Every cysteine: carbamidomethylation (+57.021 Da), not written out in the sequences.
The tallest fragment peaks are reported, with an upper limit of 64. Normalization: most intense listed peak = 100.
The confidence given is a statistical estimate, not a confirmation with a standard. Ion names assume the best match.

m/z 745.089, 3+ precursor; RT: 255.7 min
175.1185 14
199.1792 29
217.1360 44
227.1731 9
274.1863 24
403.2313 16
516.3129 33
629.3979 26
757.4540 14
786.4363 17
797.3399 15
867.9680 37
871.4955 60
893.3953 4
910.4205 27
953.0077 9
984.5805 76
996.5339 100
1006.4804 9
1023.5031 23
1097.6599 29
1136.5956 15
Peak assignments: y1 at 175.1185, a2 at 199.1792, b2 at 227.1731, y2 at 274.1863, y3 at 403.2313, y4 at 516.3129, y5 at 629.3979, y6 at 757.4540, y7 at 871.4955, y8 at 984.5805, b9-NH3 at 1006.4804, b9 at 1023.5031, y9 at 1097.6599, b10 at 1136.5956
Suggested sequence: LLPENLNDNIIINQLLEVR, very high
Modifications: none; Elemental formula: C99H169N27O31; Explained intensity: 60%; Bond coverage: 11 of 18; Source protein: PhoH family protein (PP_1291, Q88NC1); Measured neutral mass: 2232.245 Da; Residues whose order the peaks leave open: P3-N9

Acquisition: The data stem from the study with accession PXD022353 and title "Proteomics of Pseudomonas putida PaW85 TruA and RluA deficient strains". The sample comes from Pseudomonas putida KT2440. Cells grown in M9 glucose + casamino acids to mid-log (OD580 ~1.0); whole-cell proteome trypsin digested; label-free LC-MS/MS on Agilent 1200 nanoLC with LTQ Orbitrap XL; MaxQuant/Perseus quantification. Enzymatic digestion was performed using trypsin. Spectrometer: LTQ Orbitrap XL.